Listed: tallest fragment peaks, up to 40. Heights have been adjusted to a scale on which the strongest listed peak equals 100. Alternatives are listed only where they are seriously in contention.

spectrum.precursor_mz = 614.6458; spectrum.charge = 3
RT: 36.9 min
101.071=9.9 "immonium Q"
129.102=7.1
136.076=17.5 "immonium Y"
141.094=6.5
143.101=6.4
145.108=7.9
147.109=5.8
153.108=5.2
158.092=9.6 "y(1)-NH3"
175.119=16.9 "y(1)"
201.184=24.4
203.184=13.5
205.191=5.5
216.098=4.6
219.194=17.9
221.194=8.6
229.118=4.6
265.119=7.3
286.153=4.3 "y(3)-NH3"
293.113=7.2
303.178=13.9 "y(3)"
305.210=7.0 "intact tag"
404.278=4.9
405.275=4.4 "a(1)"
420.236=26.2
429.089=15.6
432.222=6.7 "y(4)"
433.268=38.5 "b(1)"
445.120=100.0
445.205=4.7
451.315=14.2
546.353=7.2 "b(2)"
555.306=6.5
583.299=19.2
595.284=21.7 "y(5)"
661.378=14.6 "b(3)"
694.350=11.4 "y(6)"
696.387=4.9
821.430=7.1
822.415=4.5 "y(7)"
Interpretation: (itraq8)-QLDGQSSQVYEAGR, probability 0.99
Modified residues: an iTRAQ 8-plex tag on the N-terminus | Calculated mass: 1840.9222 Da | Precursor mass error: -3.6 ppm | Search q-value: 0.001 | Precursor neutral mass: 1840.916 Da | Residues whose order the peaks leave open: G4-S7, A12-G13

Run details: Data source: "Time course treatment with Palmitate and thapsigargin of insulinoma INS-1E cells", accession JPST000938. The biological source of the sample is Rattus rattus. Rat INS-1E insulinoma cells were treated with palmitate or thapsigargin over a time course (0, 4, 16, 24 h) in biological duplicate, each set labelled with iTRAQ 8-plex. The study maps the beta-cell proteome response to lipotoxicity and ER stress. Recorded for this sample: material: INS-1E insulinoma cells; strain: INS-1E. The proteins had been digested by trypsin. Spectra were acquired by HCD fragmentation; the instrument was LTQ Orbitrap Velos.